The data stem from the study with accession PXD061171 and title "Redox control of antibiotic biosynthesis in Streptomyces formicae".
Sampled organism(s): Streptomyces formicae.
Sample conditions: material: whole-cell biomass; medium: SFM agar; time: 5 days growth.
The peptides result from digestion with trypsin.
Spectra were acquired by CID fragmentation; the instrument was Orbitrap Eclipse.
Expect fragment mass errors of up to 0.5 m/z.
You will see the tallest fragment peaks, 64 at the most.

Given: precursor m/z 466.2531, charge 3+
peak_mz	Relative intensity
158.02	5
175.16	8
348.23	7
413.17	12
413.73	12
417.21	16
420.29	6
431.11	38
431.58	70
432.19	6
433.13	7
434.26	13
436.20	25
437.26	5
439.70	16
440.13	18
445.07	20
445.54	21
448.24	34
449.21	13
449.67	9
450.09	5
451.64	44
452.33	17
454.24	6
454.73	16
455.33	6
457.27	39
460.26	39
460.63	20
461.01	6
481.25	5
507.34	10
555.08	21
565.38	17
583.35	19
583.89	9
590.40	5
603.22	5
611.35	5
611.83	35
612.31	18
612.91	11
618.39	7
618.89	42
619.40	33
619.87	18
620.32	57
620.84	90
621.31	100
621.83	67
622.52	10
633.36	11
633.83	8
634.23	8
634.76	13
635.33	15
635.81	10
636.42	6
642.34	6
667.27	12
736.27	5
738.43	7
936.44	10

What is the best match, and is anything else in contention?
{"[TMTpro]-RPTAC[Carbamidomethyl]AFGGR": "high, 99%"}

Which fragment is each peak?
- y1-NH3, 158.02
- y1, 175.16
- y8++, 420.29
- y4, 436.20
- y4 isotope, 437.26
- precursor-H2O+++, 460.26
- b6++, 481.25
- y5, 507.34
- b7++, 555.08
- b8++, 583.35
- b9++, 611.83
- b3-NH3, 642.34
- y6, 667.27
- y7, 738.43
- y9, 936.44